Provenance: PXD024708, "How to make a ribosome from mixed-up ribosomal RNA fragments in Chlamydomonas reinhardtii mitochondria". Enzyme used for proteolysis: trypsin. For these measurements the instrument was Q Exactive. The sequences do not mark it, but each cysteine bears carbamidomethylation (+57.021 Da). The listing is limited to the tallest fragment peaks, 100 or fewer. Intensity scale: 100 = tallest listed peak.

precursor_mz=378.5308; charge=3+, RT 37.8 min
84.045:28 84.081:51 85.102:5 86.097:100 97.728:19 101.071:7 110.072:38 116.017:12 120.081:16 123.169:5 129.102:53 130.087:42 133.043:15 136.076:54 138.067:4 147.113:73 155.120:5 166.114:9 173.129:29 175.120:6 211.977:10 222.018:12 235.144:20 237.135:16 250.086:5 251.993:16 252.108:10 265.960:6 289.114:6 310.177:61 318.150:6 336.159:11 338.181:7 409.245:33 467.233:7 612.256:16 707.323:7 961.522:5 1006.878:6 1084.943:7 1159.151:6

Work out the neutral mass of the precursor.
Take the m/z, subtract 1.00728, multiply what remains by 3, and you get 1132.571 Da.

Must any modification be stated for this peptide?
Modifications to report: none.

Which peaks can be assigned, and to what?
  86.10 Imm-L/I
  147.11 y1
  310.18 y2
  136.08 Imm-Y
  129.10 y1-H2O
  84.08 Imm-K-NH3
  130.09 y1-NH3
  110.07 Imm-H
  409.25 y3
  173.13 a2
  612.26 b5
  237.14 internal-VH
  133.04 Imm-C(cam)
  252.11 internal-HN
  467.23 y7 2+
  338.18 b3
  707.32 b6-H2O

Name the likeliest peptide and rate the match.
{"TVHNCLVYK": "99%"}

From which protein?
Large ribosomal subunit protein uL3m (CHLRE_01g022250v5, A0A2K3E681), residues 309 to 317.

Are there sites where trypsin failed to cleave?
Zero missed sites.

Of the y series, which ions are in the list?
y1, y2, y3 and y7.